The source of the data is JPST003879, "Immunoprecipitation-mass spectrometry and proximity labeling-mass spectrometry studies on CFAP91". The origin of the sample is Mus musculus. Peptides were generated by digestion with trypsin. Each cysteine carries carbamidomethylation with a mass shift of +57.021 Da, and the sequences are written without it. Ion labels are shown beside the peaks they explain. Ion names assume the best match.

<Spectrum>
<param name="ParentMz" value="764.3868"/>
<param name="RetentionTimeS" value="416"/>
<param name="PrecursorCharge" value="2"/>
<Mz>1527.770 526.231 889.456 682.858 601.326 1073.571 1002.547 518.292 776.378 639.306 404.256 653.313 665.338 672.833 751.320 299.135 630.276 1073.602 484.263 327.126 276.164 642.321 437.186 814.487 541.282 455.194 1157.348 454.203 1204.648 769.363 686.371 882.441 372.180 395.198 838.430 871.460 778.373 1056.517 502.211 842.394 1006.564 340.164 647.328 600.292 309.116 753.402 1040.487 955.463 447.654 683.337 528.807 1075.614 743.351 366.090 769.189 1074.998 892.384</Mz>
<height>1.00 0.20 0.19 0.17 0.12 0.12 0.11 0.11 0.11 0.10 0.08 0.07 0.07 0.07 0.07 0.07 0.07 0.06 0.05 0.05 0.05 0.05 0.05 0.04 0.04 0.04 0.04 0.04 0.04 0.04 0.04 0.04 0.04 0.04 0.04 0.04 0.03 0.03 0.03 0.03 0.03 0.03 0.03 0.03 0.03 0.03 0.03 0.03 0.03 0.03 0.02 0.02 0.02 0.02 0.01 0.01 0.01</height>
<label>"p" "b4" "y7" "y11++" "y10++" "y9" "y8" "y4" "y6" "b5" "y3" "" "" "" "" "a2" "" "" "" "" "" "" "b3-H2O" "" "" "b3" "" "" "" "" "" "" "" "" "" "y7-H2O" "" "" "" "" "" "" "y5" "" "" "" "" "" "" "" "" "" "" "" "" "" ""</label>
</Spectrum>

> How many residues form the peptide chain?
Number of residues: 12.

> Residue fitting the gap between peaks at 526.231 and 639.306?
The match is leucine or isoleucine (L/I): gap 113.075, residue mass 113.084.

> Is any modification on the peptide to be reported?
No modifications to list.

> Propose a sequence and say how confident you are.
1. YYQAILEENKEK (confidence 0.99)

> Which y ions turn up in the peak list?
y3, y4, y5, y6, y7, y8, y9, y10 and y11.

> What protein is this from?
Tubulin--tyrosine ligase-like protein 12 (Ttll12, Q3UDE2), residues 273 to 284.